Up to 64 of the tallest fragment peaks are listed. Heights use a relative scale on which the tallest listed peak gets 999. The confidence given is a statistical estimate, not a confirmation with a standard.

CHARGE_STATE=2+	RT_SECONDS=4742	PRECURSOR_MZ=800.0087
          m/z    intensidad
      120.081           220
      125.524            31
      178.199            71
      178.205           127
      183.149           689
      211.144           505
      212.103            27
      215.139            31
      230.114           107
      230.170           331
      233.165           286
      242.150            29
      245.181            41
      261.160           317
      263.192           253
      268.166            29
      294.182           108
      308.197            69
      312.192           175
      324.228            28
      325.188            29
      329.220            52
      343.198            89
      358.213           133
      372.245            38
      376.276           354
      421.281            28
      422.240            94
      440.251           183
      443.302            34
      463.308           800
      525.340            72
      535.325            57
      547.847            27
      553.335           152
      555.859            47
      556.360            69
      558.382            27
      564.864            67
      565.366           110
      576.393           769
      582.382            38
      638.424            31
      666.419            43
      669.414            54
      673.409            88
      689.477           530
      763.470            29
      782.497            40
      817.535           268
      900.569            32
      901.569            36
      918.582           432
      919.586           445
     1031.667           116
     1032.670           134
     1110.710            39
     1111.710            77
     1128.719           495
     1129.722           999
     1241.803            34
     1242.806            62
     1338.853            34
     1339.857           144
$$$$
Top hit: FLPLPLTQLLSK[TMT6plex] [0.99]
Modified residues: a TMT 6/10/11-plex tag on K12
Chemical formula: C75[13C]4H132N15[15N]O18
Precursor mass error: +1.2 ppm
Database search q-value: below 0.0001
Fragment ions:
m/z 120.081: Imm-F
m/z 183.149: int LP-CO
m/z 211.144: int LP
m/z 212.103: int TQ-H2O
m/z 215.139: int LT
m/z 230.114: int TQ
m/z 230.170: tag ion
m/z 233.165: a2
m/z 242.150: int QL
m/z 261.160: b2
m/z 294.182: int PLT-H2O
m/z 308.197: int PLP
m/z 312.192: int PLT
m/z 324.228: int LPL
m/z 325.188: int LTQ-H2O
m/z 343.198: int LTQ
m/z 358.213: b3
m/z 376.276: y1
m/z 421.281: int LPLP
m/z 440.251: int PLTQ
m/z 463.308: y2
m/z 553.335: int PLTQL
m/z 555.859: y8-H2O 2+
m/z 558.382: y3-H2O
m/z 564.864: y8 2+
m/z 576.393: y3
m/z 666.419: int PLTQLL
m/z 689.477: y4
m/z 817.535: y5
m/z 900.569: y6-H2O
m/z 901.569: y6-H2O M+1
m/z 918.582: y6
m/z 919.586: y6 M+1
m/z 1031.667: y7
m/z 1032.670: y7 M+1
m/z 1110.710: y8-H2O
m/z 1128.719: y8
m/z 1241.803: y9
m/z 1338.853: y10

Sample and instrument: Organism(s): Mus musculus. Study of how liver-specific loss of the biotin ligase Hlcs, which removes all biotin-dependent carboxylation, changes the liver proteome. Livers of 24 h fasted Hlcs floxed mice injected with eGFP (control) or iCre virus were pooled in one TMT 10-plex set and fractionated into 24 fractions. The protein sample was treated with trypsin for digestion. Fragment spectra were generated by HCD and measured on Orbitrap Fusion Lumos.